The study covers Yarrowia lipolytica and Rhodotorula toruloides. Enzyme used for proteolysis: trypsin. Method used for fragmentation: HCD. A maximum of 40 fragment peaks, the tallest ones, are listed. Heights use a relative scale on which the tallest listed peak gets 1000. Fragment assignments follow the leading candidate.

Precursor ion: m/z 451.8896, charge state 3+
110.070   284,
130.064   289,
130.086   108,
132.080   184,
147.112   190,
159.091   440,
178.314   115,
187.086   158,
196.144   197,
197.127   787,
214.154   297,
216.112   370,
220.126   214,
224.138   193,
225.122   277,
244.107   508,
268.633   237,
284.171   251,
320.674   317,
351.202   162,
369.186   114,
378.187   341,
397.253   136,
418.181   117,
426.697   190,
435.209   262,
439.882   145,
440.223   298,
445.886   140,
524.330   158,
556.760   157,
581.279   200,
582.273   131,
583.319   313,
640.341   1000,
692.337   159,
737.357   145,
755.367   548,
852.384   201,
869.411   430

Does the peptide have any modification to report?
Nope.

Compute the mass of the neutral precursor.
1352.647 Da = 3 × (m/z − 1.00728).

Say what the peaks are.
147.112 y1 +K; 284.171 y2 +H; 397.253 y3 +L; 583.319 y5 +GE; 640.341 y6 +G; 320.674 y6^2; 755.367 y7 +D; 378.187 y7^2; 869.411 y8 +N; 435.209 y8^2; 556.760 y10^2 +GW; 130.086 y1-NH3; 737.357 y7-H2O; 369.186 y7-H2O^2; 852.384 y8-NH3; 426.697 y8-NH3^2; 224.138 b2-H2O; 225.122 b2-NH3; 581.279 b5-H2O; 214.154 a2; 445.886 precursor-H2O^3; 216.112 internal-GW-CO; 244.107 internal-GW; 110.070 imm. H; 159.091 imm. W

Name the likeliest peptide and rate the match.
* QLGWNDGGELHK - 99%

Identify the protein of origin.
DNA polymerase epsilon subunit D (AAT19DRAFT_12067, A0A2T0AF65, Rhodotorula toruloides), residues 123 to 134 (other genes whose proteins hold it: 3).